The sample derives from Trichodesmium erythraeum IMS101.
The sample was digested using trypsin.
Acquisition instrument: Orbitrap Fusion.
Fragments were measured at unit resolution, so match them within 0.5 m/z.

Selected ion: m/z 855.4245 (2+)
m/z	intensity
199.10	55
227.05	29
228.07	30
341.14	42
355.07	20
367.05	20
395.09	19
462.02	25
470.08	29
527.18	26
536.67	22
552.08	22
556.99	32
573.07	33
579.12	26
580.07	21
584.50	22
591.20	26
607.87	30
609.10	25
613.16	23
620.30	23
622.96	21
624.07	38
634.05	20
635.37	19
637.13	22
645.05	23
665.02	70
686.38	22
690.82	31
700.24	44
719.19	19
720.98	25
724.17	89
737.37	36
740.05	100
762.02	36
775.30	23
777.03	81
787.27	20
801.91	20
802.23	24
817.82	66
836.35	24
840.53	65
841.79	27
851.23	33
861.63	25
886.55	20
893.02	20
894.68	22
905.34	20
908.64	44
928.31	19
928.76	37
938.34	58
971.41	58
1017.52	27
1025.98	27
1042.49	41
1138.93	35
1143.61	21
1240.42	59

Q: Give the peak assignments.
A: 613.16 = y5, 700.24 = y6 +S, 971.41 = y9 +ASL, 1042.49 = y10 +A, 1143.61 = y11 +T, 1240.42 = y12 +P, 227.05 = b2 +II, 341.14 = b3 +N, 470.08 = b4 +E, 199.10 = a2

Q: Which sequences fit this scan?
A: IINEPTAASLSYGMDK
Conf.: 99%

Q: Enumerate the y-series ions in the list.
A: y5, y6, y9, y10, y11 and y12.

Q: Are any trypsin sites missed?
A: Count: 0.